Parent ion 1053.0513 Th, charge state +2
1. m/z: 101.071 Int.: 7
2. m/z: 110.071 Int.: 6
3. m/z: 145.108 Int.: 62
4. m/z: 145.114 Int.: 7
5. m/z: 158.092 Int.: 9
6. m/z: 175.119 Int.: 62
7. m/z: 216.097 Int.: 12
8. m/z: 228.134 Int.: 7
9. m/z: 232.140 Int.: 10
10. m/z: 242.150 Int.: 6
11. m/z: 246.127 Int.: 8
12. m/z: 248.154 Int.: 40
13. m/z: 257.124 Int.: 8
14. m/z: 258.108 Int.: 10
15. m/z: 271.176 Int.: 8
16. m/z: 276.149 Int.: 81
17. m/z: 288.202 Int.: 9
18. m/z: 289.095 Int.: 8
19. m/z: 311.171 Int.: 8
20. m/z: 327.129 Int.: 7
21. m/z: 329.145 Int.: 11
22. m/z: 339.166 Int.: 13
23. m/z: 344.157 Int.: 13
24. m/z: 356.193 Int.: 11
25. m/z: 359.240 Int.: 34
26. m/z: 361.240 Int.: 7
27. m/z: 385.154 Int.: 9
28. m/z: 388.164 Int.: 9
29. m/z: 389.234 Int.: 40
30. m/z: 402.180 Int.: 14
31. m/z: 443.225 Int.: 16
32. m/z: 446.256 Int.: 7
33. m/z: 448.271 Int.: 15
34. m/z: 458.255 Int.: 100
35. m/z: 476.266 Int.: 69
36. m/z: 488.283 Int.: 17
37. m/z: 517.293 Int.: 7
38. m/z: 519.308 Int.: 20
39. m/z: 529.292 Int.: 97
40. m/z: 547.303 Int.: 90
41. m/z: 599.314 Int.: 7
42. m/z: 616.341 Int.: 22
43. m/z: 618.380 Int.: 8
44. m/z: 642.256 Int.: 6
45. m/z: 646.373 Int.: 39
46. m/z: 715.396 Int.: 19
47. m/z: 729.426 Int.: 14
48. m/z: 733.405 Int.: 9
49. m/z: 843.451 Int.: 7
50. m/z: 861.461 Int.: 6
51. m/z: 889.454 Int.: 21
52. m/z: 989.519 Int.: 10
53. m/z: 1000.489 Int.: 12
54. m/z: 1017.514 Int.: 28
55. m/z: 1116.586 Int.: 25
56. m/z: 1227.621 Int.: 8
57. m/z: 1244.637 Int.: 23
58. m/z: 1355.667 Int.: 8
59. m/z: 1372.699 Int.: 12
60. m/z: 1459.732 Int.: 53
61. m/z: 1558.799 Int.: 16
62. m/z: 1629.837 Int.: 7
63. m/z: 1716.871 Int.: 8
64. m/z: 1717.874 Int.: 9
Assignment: [iTRAQ4plex]-MLSAVSQQVQC[Carbamidomethyl]IQEALR - 0.99
Calculated monoisotopic mass: 2104.0891 Da | Mass error: -0.5 ppm | Matched intensity: 94% | Bonds covered: 16 of 16 | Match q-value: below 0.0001 | From protein: Cytoplasmic dynein 1 heavy chain 1 (Dync1h1, Q9JHU4) | Protein's organism: Mus musculus | Precursor neutral mass: 2104.088 Da | Order not shown by the fragments: none
Peak identities: 175.119 is y1, 288.202 is y2, 359.240 is y3, 488.283 is y4, 616.341 is y5, 729.426 is y6, 889.454 is y7, 1017.514 is y8, 1116.586 is y9, 1244.637 is y10, 1372.699 is y11, 1459.732 is y12, 1558.799 is y13, 1629.837 is y14, 1716.871 is y15, 276.149 is b1, 389.234 is b2, 476.266 is b3, 547.303 is b4, 646.373 is b5, 733.405 is b6, 861.461 is b7, 989.519 is b8, 158.092 is y1-17, 271.176 is y2-17, 599.314 is y5-17, 1000.489 is y8-17, 1227.621 is y10-17, 1355.667 is y11-17, 458.255 is b3-18, 529.292 is b4-18, 715.396 is b6-18, 843.451 is b7-18, 248.154 is a1, 361.240 is a2, 448.271 is a3, 519.308 is a4, 618.380 is a5, 216.097 is SQ internal, 228.134 is QV internal, 242.150 is IQ internal, 257.124 is QQ internal, 258.108 is QE internal, 289.095 is QC[Carbamidomethyl] internal, 329.145 is QEA internal, 344.157 is SQQ internal, 356.193 is QQV internal, 388.164 is VQC[Carbamidomethyl] internal, 402.180 is QC[Carbamidomethyl]I internal, 443.225 is VSQQ internal, 101.071 is imm Q, 145.108 is cleaved tag, 1717.874 is y15 isotope

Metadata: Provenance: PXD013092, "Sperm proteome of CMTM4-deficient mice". Origin (species): Mus musculus. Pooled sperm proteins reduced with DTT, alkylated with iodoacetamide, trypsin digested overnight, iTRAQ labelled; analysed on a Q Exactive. The sample: material: sperm; itraq mix: Cmtm4 knockout and wild type. Proteins were digested with trypsin. Acquisition instrument: Q Exactive.